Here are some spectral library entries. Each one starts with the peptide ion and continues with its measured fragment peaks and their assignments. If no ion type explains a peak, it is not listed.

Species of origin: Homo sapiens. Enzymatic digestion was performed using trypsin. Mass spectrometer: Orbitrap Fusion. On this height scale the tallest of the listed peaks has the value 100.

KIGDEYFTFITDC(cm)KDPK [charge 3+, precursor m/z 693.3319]
    120.081|36.1% Imm-F
    129.102|65.1% y1-H2O
    130.087|6.1% y1-NH3
    136.076|23.0% Imm-Y
    147.113|22.3% y1
    197.130|6.7% int. IT-H2O
    199.109|7.3% b4-NH3²⁺
    215.139|15.2% int. IT
    226.156|21.6% y2-H2O
    244.166|100.0% y2
    286.141|11.7% int. IGD
    414.241|7.9% b4
    520.177|10.0% int. DC(cm)KD
    706.339|19.1% b6
    853.424|10.0% b7
    864.385|22.7% y7
    917.919|38.1% b15²⁺
    936.448|13.1% b8-H2O
    954.471|14.1% b8
    1101.537|15.2% b9
    1214.611|11.0% b10
Estimated probability: 0.99